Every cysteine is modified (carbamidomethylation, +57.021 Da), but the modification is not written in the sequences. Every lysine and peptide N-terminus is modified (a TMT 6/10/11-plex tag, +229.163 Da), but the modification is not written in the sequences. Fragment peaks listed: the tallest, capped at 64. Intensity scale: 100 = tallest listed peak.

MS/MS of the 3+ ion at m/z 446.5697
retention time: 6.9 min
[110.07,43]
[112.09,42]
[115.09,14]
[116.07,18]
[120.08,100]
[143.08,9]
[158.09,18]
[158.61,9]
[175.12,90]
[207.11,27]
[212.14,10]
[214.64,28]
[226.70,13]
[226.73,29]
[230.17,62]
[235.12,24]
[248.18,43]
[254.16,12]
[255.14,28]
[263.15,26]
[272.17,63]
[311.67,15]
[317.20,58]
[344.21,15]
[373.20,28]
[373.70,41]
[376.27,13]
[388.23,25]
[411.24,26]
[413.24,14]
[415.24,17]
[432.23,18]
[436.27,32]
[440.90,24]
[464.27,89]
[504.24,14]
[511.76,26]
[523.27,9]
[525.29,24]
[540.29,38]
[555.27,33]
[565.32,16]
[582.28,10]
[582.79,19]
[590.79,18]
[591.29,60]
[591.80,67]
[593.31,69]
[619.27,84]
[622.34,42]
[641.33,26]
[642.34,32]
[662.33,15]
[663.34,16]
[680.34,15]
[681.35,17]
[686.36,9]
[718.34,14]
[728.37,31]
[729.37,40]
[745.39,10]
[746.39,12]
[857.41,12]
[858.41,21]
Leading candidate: SFESTERPR (0.99)
Mods: only the fixed ones
Monoisotopic mass: 1336.6938 Da
Explained intensity: 47%
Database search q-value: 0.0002
Measured neutral mass: 1336.687 Da
Order not shown by the fragments: T5-E6
Interpreted peaks: 175.12 = y1, 272.17 = y2, 214.64 = y3 2+, 745.39 = y6, 373.20 = y6 2+, 317.20 = b1, 464.27 = b2, 593.31 = b3, 680.34 = b4, 158.09 = y1-NH3, 254.16 = y2-H2O, 255.14 = y2-NH3, 411.24 = y3-NH3, 540.29 = y4-NH3, 641.33 = y5-NH3, 728.37 = y6-NH3, 857.41 = y7-NH3, 662.33 = b4-H2O, 436.27 = a2, 565.32 = a3, 112.09 = Imm-R-NH3, 120.08 = Imm-F, 230.17 = whole tag

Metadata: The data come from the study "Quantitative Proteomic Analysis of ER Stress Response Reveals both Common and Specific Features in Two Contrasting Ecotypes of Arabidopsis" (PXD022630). The sample under study is from Arabidopsis thaliana. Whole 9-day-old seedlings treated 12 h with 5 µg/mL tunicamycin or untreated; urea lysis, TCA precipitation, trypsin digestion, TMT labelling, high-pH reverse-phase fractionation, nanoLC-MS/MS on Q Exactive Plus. Experimental condition: material: whole seedlings. Enzyme used for proteolysis: trypsin. Fragmentation mode: HCD.